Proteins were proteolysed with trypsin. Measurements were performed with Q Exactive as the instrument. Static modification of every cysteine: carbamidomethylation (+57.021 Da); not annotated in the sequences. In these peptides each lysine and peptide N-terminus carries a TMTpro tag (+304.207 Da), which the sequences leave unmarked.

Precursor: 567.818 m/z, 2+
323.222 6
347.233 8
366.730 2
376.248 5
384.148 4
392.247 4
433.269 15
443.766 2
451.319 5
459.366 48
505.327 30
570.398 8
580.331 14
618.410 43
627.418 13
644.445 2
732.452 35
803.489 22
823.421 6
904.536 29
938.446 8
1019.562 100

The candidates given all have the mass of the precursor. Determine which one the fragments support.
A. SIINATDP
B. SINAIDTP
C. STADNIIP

A, which is SIINATDP. b and y ions matched to peaks: 7 for A, 4 for B and 2 for C.

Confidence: confident, 99%
Peak identities: 1019.562 b_7, 618.410 b_3, 732.452 b_4, 505.327 b_2, 904.536 b_6, 803.489 b_5, 392.247 b_1